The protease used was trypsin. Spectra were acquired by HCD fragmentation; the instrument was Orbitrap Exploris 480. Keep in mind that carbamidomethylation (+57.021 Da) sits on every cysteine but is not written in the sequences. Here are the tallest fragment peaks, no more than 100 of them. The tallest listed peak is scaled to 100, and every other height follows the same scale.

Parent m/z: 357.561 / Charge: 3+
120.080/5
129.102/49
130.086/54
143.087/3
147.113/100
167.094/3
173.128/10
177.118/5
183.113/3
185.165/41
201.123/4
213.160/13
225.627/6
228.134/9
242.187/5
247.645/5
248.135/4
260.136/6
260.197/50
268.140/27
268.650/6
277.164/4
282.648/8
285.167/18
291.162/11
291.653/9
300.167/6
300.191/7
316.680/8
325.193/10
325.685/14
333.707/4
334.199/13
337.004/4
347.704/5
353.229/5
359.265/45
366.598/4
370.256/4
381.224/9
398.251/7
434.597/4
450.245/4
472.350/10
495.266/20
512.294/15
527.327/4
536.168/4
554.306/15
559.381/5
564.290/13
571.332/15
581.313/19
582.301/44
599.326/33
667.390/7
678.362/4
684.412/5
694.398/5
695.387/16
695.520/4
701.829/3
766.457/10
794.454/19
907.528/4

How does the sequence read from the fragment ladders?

The neutral mass is 1069.661 Da for the 3+ precursor at m/z 357.561.

Beginning at water plus a proton (19.018), read the y ions from the C-terminus:
y1 147.113: +128.095 = K
y2 260.197: +113.084 = L/I
y3 359.265: +99.068 = V
y4 472.350: +113.085 = L/I
y5 559.381: +87.031 = S
Gap between the last y ion and the whole peptide (MH+): 511.29 = a gap, not read here

The b ions, taken from the N-terminus, build up from a proton (1.007):
b2 285.167: +284.160 = a gap (could be Q + R, in either order)
b3 398.251: +113.084 = L/I
b4 512.294: +114.043 = N
b5 599.326: +87.032 = S

The steps fix {284.160}LNSLVLK, where a mass stands for residues that they leave open. L is written for L/I.

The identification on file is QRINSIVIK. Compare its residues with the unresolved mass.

Gap 284.160 -> QR (284.160)
Total: 1069.661 Da calculated, 1069.661 Da from the precursor.

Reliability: 0.99
Peak annotations: 147.113 = y1, 260.197 = y2, 359.265 = y3, 472.350 = y4, 559.381 = y5, 285.167 = b2, 143.087 = b2^2+, 398.251 = b3, 512.294 = b4, 599.326 = b5, 300.167 = b5^2+, 129.102 = y1-H2O, 130.086 = y1-NH3, 242.187 = y2-H2O, 268.140 = b2-NH3, 381.224 = b3-NH3, 495.266 = b4-NH3, 247.645 = b4-H2O^2+, 248.135 = b4-NH3^2+, 581.313 = b5-H2O, 582.301 = b5-NH3, 291.162 = b5-H2O^2+, 291.653 = b5-NH3^2+, 694.398 = b6-H2O, 695.387 = b6-NH3, 347.704 = b6-H2O^2+, 794.454 = b7-NH3, 907.528 = b8-NH3, 370.256 = a3, 571.332 = a5, 173.128 = int. SI-CO, 183.113 = int. SI-H2O, 185.165 = int. IV-CO, 201.123 = int. SI, 213.160 = int. IV, 228.134 = int. IN, 300.191 = int. SIV